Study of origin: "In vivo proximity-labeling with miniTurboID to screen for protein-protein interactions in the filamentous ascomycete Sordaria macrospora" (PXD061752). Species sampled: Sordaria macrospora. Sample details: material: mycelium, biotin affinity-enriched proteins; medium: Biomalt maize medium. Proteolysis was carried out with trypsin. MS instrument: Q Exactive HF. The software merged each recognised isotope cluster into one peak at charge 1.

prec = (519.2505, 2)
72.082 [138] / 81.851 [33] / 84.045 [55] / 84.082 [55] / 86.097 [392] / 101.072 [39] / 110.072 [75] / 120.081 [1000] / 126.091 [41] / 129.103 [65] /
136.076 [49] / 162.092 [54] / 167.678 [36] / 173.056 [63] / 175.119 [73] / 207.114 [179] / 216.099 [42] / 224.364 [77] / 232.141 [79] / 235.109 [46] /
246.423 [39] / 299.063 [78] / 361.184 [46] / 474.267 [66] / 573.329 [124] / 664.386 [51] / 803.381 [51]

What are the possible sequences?
FSDDVIEGR
Certainty: 99%
Competing matches: nothing close

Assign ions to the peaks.
| m/z | ion |
|---|---|
| 72.082 | Imm-V |
| 84.045 | Imm-E-H2O |
| 86.097 | Imm-L/I |
| 120.081 | Imm-F |
| 175.119 | y1 |
| 207.114 | a2 |
| 232.141 | y2 |
| 235.109 | b2 |
| 361.184 | y3 |
| 474.267 | y4 |
| 573.329 | y5 |
| 803.381 | y7 |